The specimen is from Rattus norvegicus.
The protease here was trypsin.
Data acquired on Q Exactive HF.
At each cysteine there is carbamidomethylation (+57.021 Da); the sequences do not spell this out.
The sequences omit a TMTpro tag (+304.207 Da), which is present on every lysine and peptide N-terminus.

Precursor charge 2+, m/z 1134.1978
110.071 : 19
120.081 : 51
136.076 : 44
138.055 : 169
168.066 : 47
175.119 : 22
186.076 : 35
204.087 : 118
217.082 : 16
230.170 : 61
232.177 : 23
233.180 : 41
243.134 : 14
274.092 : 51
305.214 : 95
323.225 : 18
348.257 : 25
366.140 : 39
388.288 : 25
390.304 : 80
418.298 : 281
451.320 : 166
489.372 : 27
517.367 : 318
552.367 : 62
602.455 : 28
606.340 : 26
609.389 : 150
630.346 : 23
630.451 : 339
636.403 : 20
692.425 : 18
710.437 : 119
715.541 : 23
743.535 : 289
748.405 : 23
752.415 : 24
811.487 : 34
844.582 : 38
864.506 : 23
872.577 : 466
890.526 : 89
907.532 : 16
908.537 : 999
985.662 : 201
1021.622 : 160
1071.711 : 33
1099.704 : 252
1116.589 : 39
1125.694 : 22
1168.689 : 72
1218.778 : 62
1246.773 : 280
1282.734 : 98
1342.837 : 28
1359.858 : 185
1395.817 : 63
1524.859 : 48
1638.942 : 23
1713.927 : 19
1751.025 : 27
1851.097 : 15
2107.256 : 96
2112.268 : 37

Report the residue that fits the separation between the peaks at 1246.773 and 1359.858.
The gap comes to 113.085. The residue that fits is leucine or isoleucine (L/I), residue mass 113.084.

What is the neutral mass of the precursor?
Using (m/z − 1.00728) × 2, the mass is 2266.381 Da.

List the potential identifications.
LVLLELNFLPTTGTK
Conf.: 99%
Could also be: none found

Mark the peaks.
120.081  imm F
243.134  internal LE
305.214  cleaved tag
390.304  a1
418.298  b1
451.320  y1
489.372  a2
517.367  b2
552.367  y2
602.455  a3
609.389  y3
630.451  b3
692.425  y4-H2O
710.437  y4
715.541  a4
743.535  b4
811.487  y5
844.582  a5
872.577  b5
890.526  y6-H2O
908.537  y6
985.662  b6
1021.622  y7
1071.711  a7
1099.704  b7
1168.689  y8
1218.778  a8
1246.773  b8
1282.734  y9
1342.837  b9-NH3
1359.858  b9
1395.817  y10
1524.859  y11
1751.025  y13

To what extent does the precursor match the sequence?
From the calculated m/z, 1134.1972, an error of +0.6 ppm follows.